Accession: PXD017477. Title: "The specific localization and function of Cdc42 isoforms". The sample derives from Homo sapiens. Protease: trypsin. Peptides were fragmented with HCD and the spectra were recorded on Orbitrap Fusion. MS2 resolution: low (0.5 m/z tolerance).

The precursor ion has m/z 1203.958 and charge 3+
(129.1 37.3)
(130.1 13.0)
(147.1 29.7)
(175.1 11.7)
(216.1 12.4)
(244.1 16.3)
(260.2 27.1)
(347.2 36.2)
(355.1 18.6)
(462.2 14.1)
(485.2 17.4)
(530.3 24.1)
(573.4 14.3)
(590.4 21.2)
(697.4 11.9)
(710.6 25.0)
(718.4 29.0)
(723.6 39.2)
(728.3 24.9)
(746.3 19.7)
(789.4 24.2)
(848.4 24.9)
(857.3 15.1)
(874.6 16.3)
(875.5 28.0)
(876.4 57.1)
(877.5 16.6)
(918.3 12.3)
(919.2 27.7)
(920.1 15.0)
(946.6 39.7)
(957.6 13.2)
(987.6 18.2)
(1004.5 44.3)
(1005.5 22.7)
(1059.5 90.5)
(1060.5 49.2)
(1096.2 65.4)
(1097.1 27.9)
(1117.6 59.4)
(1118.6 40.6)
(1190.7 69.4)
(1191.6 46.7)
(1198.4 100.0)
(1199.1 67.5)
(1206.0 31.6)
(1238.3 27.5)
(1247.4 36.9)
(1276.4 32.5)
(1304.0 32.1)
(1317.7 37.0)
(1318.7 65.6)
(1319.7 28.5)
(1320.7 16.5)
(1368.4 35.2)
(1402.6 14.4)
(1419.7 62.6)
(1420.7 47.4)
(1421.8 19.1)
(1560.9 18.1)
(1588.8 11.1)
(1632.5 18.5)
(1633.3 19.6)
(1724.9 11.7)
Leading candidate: LVTREEFAIMQTPAGELYDKSIIQSAQQDSIK (very strong)
Elemental formula: C158H257N41O53S
Calculated mass: 3608.8396 Da
Backbone bonds with an ion: 20 of 31
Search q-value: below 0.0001
Taxon: Homo sapiens
Observed mass: 3608.852 Da
Order not shown by the fragments: L1-E6, M10-Q11, P13-E16, L17-Y18, S21-I22
Peak identities:
(129.1 37.3) "y(1)-H2O"
(130.1 13.0) "?"
(147.1 29.7) "y(1)"
(175.1 11.7) "?"
(216.1 12.4) "?"
(244.1 16.3) "?"
(260.2 27.1) "y(2)"
(347.2 36.2) "y(3)"
(355.1 18.6) "?"
(462.2 14.1) "y(4)"
(485.2 17.4) "?"
(530.3 24.1) "b(9)(2+)"
(573.4 14.3) "y(5)-NH3"
(590.4 21.2) "y(5)"
(697.4 11.9) "?"
(710.6 25.0) "b(12)(2+)"
(718.4 29.0) "y(6)"
(723.6 39.2) "y(13)(2+)"
(728.3 24.9) "b(6)"
(746.3 19.7) "?"
(789.4 24.2) "y(7)"
(848.4 24.9) "?"
(857.3 15.1) "?"
(874.6 16.3) "?"
(875.5 28.0) "b(7)"
(876.4 57.1) "y(8)"
(877.5 16.6) "y(8) M+1"
(918.3 12.3) "?"
(919.2 27.7) "y(16)(2+)"
(920.1 15.0) "?"
(946.6 39.7) "b(8)"
(957.6 13.2) "?"
(987.6 18.2) "?"
(1004.5 44.3) "y(9)"
(1005.5 22.7) "y(9) M+1"
(1059.5 90.5) "b(9)"
(1060.5 49.2) "b(9) M+1"
(1096.2 65.4) "y(20)(2+)"
(1097.1 27.9) "?"
(1117.6 59.4) "y(10)"
(1118.6 40.6) "y(10) M+1"
(1190.7 69.4) "b(21)(2+) or b(10)"
(1191.6 46.7) "?"
(1198.4 100.0) "?"
(1199.1 67.5) "?"
(1206.0 31.6) "?"
(1238.3 27.5) "b(22)-H2O(2+)"
(1247.4 36.9) "b(22)(2+)"
(1276.4 32.5) "y(23)(2+)"
(1304.0 32.1) "b(23)(2+)"
(1317.7 37.0) "y(12)"
(1318.7 65.6) "b(11)"
(1319.7 28.5) "b(11) M+1"
(1320.7 16.5) "?"
(1368.4 35.2) "y(25)(2+)"
(1402.6 14.4) "?"
(1419.7 62.6) "b(12)"
(1420.7 47.4) "b(12) M+1"
(1421.8 19.1) "?"
(1560.9 18.1) "y(14)"
(1588.8 11.1) "?"
(1632.5 18.5) "b(29)(2+)"
(1633.3 19.6) "?"
(1724.9 11.7) "?"